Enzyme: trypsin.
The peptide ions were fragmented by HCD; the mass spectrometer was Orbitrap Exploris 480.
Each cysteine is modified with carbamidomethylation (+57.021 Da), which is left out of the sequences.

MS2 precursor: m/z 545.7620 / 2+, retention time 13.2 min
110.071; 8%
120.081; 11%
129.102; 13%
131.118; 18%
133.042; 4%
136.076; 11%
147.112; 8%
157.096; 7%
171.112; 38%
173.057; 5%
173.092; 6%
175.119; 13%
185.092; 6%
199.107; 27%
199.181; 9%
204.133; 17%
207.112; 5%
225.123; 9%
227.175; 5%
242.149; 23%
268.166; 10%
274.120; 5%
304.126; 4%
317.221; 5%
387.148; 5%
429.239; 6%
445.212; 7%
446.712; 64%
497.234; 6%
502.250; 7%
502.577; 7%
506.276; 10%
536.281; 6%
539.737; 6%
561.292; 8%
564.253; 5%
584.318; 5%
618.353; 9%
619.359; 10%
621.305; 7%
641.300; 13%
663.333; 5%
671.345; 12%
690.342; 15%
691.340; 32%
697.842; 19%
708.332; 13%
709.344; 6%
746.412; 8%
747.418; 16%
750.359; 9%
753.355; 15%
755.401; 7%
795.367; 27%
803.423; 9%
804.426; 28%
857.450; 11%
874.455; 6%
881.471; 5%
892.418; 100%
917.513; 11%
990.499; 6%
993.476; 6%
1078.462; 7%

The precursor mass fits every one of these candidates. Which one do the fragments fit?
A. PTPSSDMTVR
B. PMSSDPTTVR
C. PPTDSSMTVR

PTPSSDMTVR, candidate A. Per candidate, the matched b and y ions number 10 for A, 3 for B and 5 for C.

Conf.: 99%
Annotation: y8 = 892.418, y8²⁺ = 446.712, a2 = 171.112, y7 = 795.367, b2 = 199.107, y1 = 175.119, y6 = 708.332, a3 = 268.166, y4 = 506.276, y5 = 621.305, y9 = 993.476, y9²⁺ = 497.234, int. PSSD = 387.148